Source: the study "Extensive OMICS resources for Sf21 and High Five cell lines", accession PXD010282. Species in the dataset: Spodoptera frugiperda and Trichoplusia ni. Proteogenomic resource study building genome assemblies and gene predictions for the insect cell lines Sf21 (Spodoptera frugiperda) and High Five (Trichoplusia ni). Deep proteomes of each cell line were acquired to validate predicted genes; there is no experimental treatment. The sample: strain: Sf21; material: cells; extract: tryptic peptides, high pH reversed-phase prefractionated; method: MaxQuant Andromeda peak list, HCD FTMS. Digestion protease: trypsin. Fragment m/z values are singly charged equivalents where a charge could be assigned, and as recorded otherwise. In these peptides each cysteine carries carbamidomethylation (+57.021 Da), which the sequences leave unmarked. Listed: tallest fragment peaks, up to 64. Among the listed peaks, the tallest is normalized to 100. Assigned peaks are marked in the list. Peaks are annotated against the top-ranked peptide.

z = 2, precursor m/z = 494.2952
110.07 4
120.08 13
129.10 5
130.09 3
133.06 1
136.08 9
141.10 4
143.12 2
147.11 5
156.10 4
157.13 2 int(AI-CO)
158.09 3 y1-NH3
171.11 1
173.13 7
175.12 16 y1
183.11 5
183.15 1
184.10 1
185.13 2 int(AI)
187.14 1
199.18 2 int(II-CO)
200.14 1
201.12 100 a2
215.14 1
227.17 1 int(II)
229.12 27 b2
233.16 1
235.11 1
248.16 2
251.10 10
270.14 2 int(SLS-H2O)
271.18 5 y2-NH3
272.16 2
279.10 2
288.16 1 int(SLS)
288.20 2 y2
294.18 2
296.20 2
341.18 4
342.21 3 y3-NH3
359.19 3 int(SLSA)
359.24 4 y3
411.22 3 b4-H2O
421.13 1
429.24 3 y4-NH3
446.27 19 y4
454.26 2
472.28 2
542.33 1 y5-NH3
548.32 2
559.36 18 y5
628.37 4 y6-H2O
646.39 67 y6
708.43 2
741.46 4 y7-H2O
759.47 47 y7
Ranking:
1) DIISLSAIR, 99%
Theoretical neutral mass: 986.5760 Da; Error: -0.2 ppm; Bonds covered: 7 of 8; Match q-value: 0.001; Precursor neutral mass: 986.576 Da; Residues whose order the peaks leave open: D1-I2